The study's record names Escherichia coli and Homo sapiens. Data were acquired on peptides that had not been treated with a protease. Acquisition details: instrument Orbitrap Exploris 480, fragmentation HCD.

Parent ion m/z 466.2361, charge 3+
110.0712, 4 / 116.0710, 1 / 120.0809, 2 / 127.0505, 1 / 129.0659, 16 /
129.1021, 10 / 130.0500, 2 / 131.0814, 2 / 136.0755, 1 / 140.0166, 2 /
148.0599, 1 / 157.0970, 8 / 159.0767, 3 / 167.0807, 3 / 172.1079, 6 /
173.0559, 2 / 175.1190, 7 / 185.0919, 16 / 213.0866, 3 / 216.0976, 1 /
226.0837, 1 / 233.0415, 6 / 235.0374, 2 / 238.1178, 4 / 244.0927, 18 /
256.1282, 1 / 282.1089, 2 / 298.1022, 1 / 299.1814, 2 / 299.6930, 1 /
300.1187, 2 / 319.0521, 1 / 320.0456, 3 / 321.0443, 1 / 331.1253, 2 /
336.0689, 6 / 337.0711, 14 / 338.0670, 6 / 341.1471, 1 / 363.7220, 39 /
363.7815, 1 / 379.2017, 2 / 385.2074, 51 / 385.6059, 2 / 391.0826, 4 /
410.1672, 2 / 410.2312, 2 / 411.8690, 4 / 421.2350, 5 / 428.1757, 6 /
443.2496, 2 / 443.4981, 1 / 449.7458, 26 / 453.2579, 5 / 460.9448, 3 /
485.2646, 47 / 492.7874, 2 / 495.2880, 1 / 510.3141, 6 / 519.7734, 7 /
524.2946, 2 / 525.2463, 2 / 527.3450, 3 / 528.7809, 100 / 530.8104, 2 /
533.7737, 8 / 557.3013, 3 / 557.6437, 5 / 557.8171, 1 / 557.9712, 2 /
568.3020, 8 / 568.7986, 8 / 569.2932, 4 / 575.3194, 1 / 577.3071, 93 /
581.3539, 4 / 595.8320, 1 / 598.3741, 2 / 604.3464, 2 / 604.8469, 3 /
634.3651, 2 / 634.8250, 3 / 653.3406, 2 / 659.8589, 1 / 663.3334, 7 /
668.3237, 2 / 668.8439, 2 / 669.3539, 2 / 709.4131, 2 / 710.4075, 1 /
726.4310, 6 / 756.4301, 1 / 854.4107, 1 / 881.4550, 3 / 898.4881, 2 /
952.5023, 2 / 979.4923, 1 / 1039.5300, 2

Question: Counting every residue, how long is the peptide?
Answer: It contains 15 residues.

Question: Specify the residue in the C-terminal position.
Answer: Residue: arginine (R).

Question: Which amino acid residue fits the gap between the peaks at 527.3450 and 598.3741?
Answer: Observed difference: 71.0291. Matching residue: alanine (A). Residue mass: 71.0371.

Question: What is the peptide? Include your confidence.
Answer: AGDPSAGDGAAPRVR - 99%

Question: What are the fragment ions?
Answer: 175.12 is y1 +R, 527.35 is y4 +PRV, 598.37 is y5 +A, 299.69 is y5++, 726.43 is y7 +GA, 363.72 is y7++, 421.24 is y8++ +D, 898.49 is y9 +G, 449.75 is y9++, 485.26 is y10++ +A, 528.78 is y11++ +S, 577.31 is y12++ +P, 385.21 is y12+++, 634.83 is y13++ +D, 663.33 is y14++ +G, 129.07 is b2 +AG, 244.09 is b3 +D, 341.15 is b4 +P, 428.18 is b5 +S, 510.31 is y4-NH3, 581.35 is y5-NH3, 709.41 is y7-NH3, 881.46 is y9-NH3, 952.50 is y10-NH3, 1039.53 is y11-NH3, 519.77 is y11-H2O++, 568.30 is y12-H2O++, 568.80 is y12-NH3++, 226.08 is b3-H2O, 410.17 is b5-H2O, 216.10 is a3, 131.08 is internal SA-CO, 157.10 is internal PS-CO, 159.08 is internal SA, 167.08 is internal PS-H2O, 173.06 is internal GD, 185.09 is internal PS, 213.09 is internal DP, 238.12 is internal PSA-H2O, 256.13 is internal PSA, 282.11 is internal DPS-H2O, 300.12 is internal DPS, 331.13 is internal SAGD